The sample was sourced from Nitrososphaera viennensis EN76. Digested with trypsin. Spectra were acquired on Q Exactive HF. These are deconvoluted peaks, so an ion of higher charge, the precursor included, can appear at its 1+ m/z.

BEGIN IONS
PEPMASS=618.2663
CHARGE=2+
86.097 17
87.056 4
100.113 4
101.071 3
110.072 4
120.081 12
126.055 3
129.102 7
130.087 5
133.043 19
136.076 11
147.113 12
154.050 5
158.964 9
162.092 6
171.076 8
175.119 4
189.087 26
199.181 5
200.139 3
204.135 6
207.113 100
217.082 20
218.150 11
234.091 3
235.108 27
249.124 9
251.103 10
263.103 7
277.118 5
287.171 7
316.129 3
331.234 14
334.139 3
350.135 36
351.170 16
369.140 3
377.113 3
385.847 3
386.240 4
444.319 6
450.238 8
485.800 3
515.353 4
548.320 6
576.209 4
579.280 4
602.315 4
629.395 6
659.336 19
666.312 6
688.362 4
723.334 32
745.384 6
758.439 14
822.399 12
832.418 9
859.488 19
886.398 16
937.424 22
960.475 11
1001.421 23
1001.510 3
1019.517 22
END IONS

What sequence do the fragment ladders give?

Precursor m/z 618.2663, charge 2+, neutral mass 1234.518 Da.

y ladder, starting at 19.018 for water plus a proton, read from the C-terminus:
y1 147.113: +128.095 = K
y2 204.135: +57.022 = G
y3 351.170: +147.035 = M(+15.99)
y4 450.238: +99.068 = V
y5 579.280: +129.042 = E
y6 666.312: +87.032 = S
y7 723.334: +57.022 = G
y8 886.398: +163.064 = Y
y9 1001.421: +115.023 = D
Spacing between the final y ion and MH+: 234.10 = possibly A + Y, or F + S, or H + P (order not shown)

b series, reading in from the N-terminus, initial value a proton (1.007):
b2 235.108: +234.101 = possibly A + Y, or F + S, or H + P (order not shown)
b3 350.135: +115.027 = D

These singly charged ions give only part of the sequence: (234.101 Da)DYGSEVM(ox)GK.

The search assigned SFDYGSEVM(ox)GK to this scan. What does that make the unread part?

234.101 = SF (calculated 234.100)
Peptide mass: 1234.518 Da (calculated).

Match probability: 0.99
Fragment matches: {"147.113": "y1", "204.135": "y2", "351.170": "y3", "450.238": "y4", "579.280": "y5", "666.312": "y6", "723.334": "y7", "886.398": "y8", "1001.421": "y9", "235.108": "b2", "350.135": "b3", "129.102": "y1-H2O", "130.087": "y1-NH3", "287.171": "y3-CH4SO", "334.139": "y3-NH3", "386.240": "y4-CH4SO", "602.315": "y6-CH4SO", "659.336": "y7-CH4SO", "822.399": "y8-CH4SO", "937.424": "y9-CH4SO", "207.113": "a2", "189.087": "int(SE-CO)", "217.082": "int(SE)", "263.103": "int(FD)", "120.081": "imm. F", "136.076": "imm. Y"}